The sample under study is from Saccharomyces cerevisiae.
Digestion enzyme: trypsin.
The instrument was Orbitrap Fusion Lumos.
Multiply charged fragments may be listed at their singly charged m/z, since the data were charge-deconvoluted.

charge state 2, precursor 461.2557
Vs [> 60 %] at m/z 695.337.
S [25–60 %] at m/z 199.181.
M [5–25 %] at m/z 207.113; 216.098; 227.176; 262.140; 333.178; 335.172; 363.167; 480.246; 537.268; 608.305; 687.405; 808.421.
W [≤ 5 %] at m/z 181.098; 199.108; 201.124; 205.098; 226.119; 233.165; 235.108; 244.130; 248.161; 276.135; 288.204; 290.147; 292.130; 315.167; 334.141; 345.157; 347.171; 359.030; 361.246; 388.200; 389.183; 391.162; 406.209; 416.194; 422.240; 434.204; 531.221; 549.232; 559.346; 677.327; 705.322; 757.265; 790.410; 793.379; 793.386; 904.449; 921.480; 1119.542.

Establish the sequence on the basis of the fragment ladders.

Converting the precursor at m/z 461.2557 (2+) to neutral mass gives 920.497 Da.

y series | from C-terminus | start H2O + H+ (19.018):
y2 262.140: +243.122 = a gap that may be D + K, or R + S (this step gives no order)
y3 333.178: +71.038 = A
y4 480.246: +147.068 = F
y5 537.268: +57.022 = G
y6 608.305: +71.037 = A
y7 695.337: +87.032 = S
y8 808.421: +113.084 = L/I
End of the y ladder to MH+: 113.08 = L/I

Putting the steps together: LLSAGFA[243.122]. This is not a full sequence. L stands for leucine or isoleucine, which have the same mass.

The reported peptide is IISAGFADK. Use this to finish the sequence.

243.122: DK, 243.122 by calculation
Total: 920.497 Da calculated, 920.497 Da from the precursor.

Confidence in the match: firm
Explained peaks:
199.18  a(2)
201.12  int IS
205.10  int GF
216.10  int SAG
227.18  b(2)
244.13  y(2)-H2O
262.14  y(2)
276.14  int AGF
315.17  y(3)-H2O
333.18  y(3)
334.14  int FAD
347.17  int AGFA
363.17  int SAGF
391.16  int GFAD
480.25  y(4)
537.27  y(5)
608.31  y(6)
677.33  y(7)-H2O
695.34  y(7)
790.41  y(8)-H2O
808.42  y(8)